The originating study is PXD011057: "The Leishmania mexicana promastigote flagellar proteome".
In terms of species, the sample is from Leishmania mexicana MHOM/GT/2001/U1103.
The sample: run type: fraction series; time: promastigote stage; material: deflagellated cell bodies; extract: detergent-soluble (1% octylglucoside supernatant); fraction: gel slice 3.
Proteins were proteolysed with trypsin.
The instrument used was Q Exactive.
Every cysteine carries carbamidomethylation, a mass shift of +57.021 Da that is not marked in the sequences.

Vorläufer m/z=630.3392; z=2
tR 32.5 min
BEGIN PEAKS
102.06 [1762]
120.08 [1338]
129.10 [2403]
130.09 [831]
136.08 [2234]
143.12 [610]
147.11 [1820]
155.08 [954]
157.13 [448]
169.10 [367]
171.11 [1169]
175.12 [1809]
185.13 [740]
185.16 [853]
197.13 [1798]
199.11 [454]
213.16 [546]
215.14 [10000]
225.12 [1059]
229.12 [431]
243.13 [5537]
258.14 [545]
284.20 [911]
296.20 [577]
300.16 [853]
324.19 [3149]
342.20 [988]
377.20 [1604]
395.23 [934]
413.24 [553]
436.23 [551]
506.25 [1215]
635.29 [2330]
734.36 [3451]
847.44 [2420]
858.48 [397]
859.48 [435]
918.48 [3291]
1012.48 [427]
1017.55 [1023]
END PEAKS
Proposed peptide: ELVALVEETEK
Probability: 0.99
Alternative assignments: nothing close
Modified residues: none
Formula: C55H94N12O21
Calculated monoisotopic mass: 1258.6656 Da
Share of listed intensity explained: 81%
Cleavages seen: 8 of 10
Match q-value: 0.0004
Protein: Eukaryotic translation initiation factor 3 subunit 8 (LMXM_36_6980, E9AUD5)
Order not fixed by the main ion series: E1-L2, T9-E10
Matched peaks:
102.06: a1
129.10: y1-H2O
130.09: y1-NH3
143.12: internal-VA-CO
147.11: y1
157.13: internal-AL-CO
171.11: internal-VA
185.13: internal-AL
185.16: internal-LV-CO
213.16: internal-LV
215.14: a2
225.12: b2-H2O
229.12: internal-VE
243.13: b2
258.14: y2-H2O
284.20: internal-LVA
324.19: b3-H2O
342.20: b3
377.20: y3
395.23: b4-H2O
413.24: b4
506.25: y4
635.29: y5
734.36: y6
847.44: y7
918.48: y8
1017.55: y9